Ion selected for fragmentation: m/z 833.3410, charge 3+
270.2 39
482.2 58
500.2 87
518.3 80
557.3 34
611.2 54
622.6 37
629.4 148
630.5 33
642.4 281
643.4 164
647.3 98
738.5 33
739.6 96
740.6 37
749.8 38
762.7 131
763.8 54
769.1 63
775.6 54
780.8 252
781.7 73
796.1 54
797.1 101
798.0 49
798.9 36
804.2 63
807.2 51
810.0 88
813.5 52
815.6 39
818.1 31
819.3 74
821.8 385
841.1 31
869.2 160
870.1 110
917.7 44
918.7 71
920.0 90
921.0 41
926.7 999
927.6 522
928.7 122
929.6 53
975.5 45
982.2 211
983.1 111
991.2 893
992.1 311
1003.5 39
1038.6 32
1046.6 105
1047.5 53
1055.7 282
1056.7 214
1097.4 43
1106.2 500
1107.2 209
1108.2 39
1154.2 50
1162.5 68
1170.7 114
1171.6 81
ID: ASETEEN[+0.9840]GSDSFMHSMDPQLER
Confidence: probable, 85%
Formula: C100H152N28O43S2 | Mass error: +0.1 ppm | Intensity explained: 55% | Backbone bonds with an ion: 12 of 21 | Source protein: Dynamin-1 (Dnm1, P39053) | Protein positions: 636-657 | Observed mass: 2497.001 Da | Residues the ladder does not order: S9-D10, S11-H14, S15-D17, P18-E21
Assigned peaks: 270.2 -> b3-H2O | 500.2 -> b5-H2O | 518.3 -> b5 | 629.4 -> b6-H2O | 630.5 -> b6-H2O 13C | 642.4 -> y5 | 647.3 -> b6 | 739.6 -> y12^2+ | 762.7 -> b14^2+ | 780.8 -> y20^3+ | 797.1 -> y13^2+ or b15-H2O^2+ | 810.0 -> y21^3+ | 819.3 -> b8 | 869.2 -> y15^2+ | 920.0 -> b17-H2O^2+ | 926.7 -> y16^2+ | 975.5 -> y8 | 991.2 -> y17^2+ | 1046.6 -> y18-H2O^2+ | 1055.7 -> y18^2+ | 1106.2 -> y19^2+ | 1162.5 -> b21^2+ | 1170.7 -> y20^2+

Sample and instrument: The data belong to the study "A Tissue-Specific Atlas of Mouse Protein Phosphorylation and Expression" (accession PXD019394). The sample was prepared from Mus musculus. Recorded for this sample: run type: fraction series; material: brain; extract: whole proteome, in-gel tryptic digest; fraction: 5. Digested with trypsin. Instrument and fragmentation method: LTQ Orbitrap, CID. Fragment masses are of low resolution, good to about 0.5 m/z.